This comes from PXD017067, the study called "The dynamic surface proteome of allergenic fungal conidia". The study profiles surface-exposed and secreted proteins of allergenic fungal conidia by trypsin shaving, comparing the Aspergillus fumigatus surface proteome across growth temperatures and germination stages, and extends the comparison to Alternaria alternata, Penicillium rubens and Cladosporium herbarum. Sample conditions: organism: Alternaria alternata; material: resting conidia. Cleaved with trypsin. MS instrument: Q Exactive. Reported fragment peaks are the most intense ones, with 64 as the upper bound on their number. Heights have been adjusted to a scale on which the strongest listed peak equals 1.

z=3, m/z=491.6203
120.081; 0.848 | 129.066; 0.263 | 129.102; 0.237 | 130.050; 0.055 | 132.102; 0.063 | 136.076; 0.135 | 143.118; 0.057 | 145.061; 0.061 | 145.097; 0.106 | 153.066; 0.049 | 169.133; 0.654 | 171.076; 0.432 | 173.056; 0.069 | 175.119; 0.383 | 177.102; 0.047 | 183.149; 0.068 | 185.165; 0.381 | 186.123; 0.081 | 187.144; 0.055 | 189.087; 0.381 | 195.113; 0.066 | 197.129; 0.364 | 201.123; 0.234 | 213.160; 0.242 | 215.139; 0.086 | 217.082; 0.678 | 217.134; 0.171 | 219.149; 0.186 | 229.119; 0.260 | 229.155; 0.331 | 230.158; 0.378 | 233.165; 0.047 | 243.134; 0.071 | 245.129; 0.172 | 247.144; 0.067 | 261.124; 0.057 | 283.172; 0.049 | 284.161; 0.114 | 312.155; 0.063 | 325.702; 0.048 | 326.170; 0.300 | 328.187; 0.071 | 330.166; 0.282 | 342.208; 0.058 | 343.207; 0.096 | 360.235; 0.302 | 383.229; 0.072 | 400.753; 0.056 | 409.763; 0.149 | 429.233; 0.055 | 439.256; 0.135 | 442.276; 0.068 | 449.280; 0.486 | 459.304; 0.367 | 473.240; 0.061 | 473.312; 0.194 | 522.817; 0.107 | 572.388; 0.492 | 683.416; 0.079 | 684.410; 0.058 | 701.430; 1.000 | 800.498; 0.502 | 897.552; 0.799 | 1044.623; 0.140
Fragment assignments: 175.12: y1 | 360.24: y3 | 459.30: y4 | 230.16: y4^2+ | 572.39: y5 | 701.43: y6 | 800.50: y7 | 400.75: y7^2+ | 897.55: y8 | 449.28: y8^2+ | 1044.62: y9 | 522.82: y9^2+ | 217.08: b2 | 330.17: b3 | 429.23: b4 | 343.21: y3-17 | 442.28: y4-17 | 683.42: y6-18 | 684.41: y6-17 | 312.16: b3-18 | 189.09: a2 | 169.13: int(PV-28) | 185.17: int(LV-28) | 186.12: int(GK) | 197.13: int(PV) | 201.12: int(DL-28) | 213.16: int(LV) | 215.14: int(EI-28) | 217.13: int(FP-28) | 219.15: int(VF-28) | 229.12: int(DL) | 243.13: int(EI) | 245.13: int(FP) | 247.14: int(VF) | 326.17: int(PVE) | 328.19: int(DLV) | 439.26: int(PVEI) | 473.24: int(FPVE) | 120.08: imm F
Assignment: TDLVFPVEIVGKR - 99%
Elemental formula: C68H113N17O19
Calculated monoisotopic mass: 1471.8399 Da
Precursor error: -0.5 ppm
Intensity explained: 79%
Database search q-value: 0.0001
Protein: 40S ribosomal protein S7 (AA0117_g4813, A0A177DCQ1)
Precursor neutral mass: 1471.839 Da
Termini: one end was not made by the enzyme